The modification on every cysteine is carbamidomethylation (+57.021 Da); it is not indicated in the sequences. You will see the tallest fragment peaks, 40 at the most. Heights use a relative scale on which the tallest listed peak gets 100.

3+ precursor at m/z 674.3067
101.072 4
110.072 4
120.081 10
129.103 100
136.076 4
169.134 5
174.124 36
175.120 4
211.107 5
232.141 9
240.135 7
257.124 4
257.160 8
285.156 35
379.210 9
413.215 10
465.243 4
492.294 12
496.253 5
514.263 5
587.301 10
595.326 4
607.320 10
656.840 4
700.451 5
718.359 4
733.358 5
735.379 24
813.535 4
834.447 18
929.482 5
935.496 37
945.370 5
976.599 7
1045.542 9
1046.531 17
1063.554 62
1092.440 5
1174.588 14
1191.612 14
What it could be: {"CCNHPYLFPVAAMESPK": "toss-up, 40%", "CCNHPYLFPVAAM(ox)EAPK": "long shot, 5%"}
Another sequence also explains some of the peaks.
Fragment ions for the first candidate: H immonium 110.072; F immonium 120.081; y1-H2O 129.103; Y immonium 136.076; y9^2 465.243; y11^2 595.326; y7 733.358; y9 929.482; b7 945.370; b8 1092.440

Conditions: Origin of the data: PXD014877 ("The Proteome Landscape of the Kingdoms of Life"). Sample details: organism: Gallus gallus; fraction: high-pH fraction 7. Digestion enzyme: trypsin. Data were collected with HCD fragmentation on Q Exactive.